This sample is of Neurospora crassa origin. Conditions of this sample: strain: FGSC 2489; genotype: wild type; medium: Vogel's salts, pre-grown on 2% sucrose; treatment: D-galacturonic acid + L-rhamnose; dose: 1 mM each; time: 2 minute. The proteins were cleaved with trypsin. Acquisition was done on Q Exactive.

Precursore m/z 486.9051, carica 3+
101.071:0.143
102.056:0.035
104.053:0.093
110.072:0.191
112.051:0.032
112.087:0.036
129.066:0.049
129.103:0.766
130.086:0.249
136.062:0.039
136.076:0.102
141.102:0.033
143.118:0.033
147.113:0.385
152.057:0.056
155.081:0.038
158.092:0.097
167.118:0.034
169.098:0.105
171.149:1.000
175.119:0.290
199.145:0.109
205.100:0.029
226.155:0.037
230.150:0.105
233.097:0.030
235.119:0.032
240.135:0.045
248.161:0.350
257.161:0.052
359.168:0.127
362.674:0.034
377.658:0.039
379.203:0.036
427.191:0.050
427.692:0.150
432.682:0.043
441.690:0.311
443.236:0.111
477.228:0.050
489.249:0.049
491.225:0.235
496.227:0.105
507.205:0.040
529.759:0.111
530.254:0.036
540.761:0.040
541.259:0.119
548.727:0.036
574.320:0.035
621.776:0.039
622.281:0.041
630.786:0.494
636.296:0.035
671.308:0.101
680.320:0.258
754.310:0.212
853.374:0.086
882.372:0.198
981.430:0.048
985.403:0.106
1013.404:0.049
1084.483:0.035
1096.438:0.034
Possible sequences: {"VVSDRHEEQMTK": "very strong"}
Monoisotopic mass: 1457.6933 Da; Precursor mass error: +0.1 ppm; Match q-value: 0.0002; Protein match: 26S proteasome regulatory subunit RPN2 (rpn-2, Q7S0G3); Observed mass: 1457.693 Da
Annotation:
101.071:0.143 [immonium Q]
102.056:0.035 [immonium E]
104.053:0.093 [immonium M]
110.072:0.191 [immonium H]
112.051:0.032 [n/a]
112.087:0.036 [immonium R-NH3]
129.066:0.049 [n/a]
129.103:0.766 [y1-H2O+]
130.086:0.249 [y1-NH3+]
136.062:0.039 [n/a]
136.076:0.102 [n/a]
141.102:0.033 [n/a]
143.118:0.033 [n/a]
147.113:0.385 [y1+]
152.057:0.056 [n/a]
155.081:0.038 [n/a]
158.092:0.097 [n/a]
167.118:0.034 [n/a]
169.098:0.105 [n/a]
171.149:1.000 [a2+]
175.119:0.290 [n/a]
199.145:0.109 [b2+]
205.100:0.029 [int(MT-CO)]
226.155:0.037 [n/a]
230.150:0.105 [y2-H2O+]
233.097:0.030 [int(MT)]
235.119:0.032 [n/a]
240.135:0.045 [n/a]
248.161:0.350 [y2+]
257.161:0.052 [n/a]
359.168:0.127 [int(SDR)]
362.674:0.034 [n/a]
377.658:0.039 [n/a]
379.203:0.036 [y3+]
427.191:0.050 [n/a]
427.692:0.150 [n/a]
432.682:0.043 [n/a]
441.690:0.311 [n/a]
443.236:0.111 [n/a]
477.228:0.050 [n/a]
489.249:0.049 [y4-H2O+]
491.225:0.235 [n/a]
496.227:0.105 [int(SDRH)]
507.205:0.040 [n/a]
529.759:0.111 [y8++]
530.254:0.036 [n/a]
540.761:0.040 [b9++]
541.259:0.119 [n/a]
548.727:0.036 [n/a]
574.320:0.035 [n/a]
621.776:0.039 [y10-H2O++]
622.281:0.041 [y10-NH3++]
630.786:0.494 [y10++]
636.296:0.035 [y5+]
671.308:0.101 [y11-H2O++]
680.320:0.258 [y11++]
754.310:0.212 [n/a]
853.374:0.086 [n/a]
882.372:0.198 [n/a]
981.430:0.048 [n/a]
985.403:0.106 [n/a]
1013.404:0.049 [n/a]
1084.483:0.035 [n/a]
1096.438:0.034 [n/a]